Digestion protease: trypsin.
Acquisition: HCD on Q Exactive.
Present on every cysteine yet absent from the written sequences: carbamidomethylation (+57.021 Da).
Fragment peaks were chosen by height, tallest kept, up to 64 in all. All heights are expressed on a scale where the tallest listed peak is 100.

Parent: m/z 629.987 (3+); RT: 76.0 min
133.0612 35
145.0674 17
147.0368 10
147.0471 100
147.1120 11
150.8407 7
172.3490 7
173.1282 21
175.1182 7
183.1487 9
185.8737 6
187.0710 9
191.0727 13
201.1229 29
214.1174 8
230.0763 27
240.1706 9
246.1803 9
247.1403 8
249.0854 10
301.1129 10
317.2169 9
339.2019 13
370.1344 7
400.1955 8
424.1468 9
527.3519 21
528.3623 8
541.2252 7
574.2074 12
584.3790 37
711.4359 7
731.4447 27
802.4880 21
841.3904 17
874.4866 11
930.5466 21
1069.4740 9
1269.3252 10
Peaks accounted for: 584.3790 y6; 230.0763 b2; 731.4447 y7; 930.5466 y10; 527.3519 y5; 802.4880 y8; 339.2019 internal GPIA; 574.2074 b6; 147.1120 y1; 301.1129 b3; 317.2169 y3; 246.1803 y2; 370.1344 b4-H2O
Potential peptides: {"DNASADIGDVGAAFGPIAVK": "99%"}
Formula: C82H130N22O29; Calculated monoisotopic mass: 1886.9374 Da; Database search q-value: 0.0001; Neutral mass: 1886.939 Da; Stretches of unproven order: D1-N2, S4-D6, I7-V10, G11-A12, P16-I17